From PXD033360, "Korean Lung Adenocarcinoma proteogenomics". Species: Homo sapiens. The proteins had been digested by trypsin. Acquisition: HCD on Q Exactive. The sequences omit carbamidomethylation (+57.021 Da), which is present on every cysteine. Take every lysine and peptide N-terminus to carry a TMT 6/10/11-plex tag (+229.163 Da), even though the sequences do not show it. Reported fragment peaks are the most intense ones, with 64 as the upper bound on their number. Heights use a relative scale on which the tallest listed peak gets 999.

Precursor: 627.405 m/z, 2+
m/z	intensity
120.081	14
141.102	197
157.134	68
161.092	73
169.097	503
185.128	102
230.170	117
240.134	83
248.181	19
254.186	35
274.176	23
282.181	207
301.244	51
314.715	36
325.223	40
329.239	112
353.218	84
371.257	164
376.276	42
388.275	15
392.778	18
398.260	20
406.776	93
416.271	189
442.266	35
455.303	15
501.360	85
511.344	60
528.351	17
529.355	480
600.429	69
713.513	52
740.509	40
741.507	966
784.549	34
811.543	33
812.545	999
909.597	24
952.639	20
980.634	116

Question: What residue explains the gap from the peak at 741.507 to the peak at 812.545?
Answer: The observed gap, 71.038, agrees with the residue mass of alanine (A), 71.037.

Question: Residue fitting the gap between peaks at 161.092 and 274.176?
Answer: The two peaks differ by 113.084; this matches leucine or isoleucine (L/I), residue mass 113.084.

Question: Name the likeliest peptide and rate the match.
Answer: VSLVLAPALAA
Est. probability: 99%

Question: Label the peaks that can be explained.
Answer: 141.102 is internal AP-CO, 157.134 is internal LA-CO, 161.092 is y2, 169.097 is internal AP, 185.128 is internal LA, 230.170 is tag ion, 240.134 is internal APA, 274.176 is y3, 282.181 is internal LAP, 301.244 is a1, 329.239 is b1, 353.218 is internal LAPA, 388.275 is a2, 398.260 is b2-H2O, 416.271 is b2, 442.266 is y5, 501.360 is a3, 511.344 is b3-H2O, 529.355 is b3, 713.513 is a5, 741.507 is b5, 784.549 is a6, 812.545 is b6, 909.597 is b7, 952.639 is a8, 980.634 is b8

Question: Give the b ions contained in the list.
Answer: b1, b2, b3, b5, b6, b7 and b8.

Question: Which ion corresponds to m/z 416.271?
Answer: m/z 416.271 is assigned as b2, that is, the first 2 residues (VS), charge 1+.

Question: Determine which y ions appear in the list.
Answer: y2, y3 and y5.

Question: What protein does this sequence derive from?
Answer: Thymidine phosphorylase (TYMP, P19971), residues 125 to 135.